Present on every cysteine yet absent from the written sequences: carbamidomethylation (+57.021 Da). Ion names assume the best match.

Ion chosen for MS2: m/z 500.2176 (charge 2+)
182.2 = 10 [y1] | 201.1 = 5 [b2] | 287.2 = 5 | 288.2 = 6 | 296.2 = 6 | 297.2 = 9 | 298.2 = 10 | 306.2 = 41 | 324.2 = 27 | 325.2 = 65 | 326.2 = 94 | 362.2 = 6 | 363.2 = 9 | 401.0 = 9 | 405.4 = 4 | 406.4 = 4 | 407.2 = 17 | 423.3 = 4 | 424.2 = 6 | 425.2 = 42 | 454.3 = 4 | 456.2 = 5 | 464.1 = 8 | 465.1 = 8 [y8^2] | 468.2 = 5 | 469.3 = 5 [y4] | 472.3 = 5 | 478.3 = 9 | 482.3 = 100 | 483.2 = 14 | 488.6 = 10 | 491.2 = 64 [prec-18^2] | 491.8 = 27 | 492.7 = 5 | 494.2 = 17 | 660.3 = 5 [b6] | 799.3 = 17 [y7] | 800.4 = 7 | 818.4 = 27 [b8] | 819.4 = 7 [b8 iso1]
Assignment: AEKSDEGTY
Assignment confidence: 0.99
Calculated mass: 998.4193 Da
Matched intensity: 20%
Cleavages seen: 5 of 8
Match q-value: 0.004
Source protein: Roundabout homolog 4 (ROBO4, Q8WZ75)
Protein positions: 197-205
Termini: one end was not made by the enzyme

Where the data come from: The sample material stems from Homo sapiens. Sample details: method: Orbitrap Fusion Lumos, chymotrypsin digest, CID. Proteins were subjected to digestion with chymotrypsin. Note that fragmentation was by CID. The fragment scans are low resolution (about ±0.5 m/z).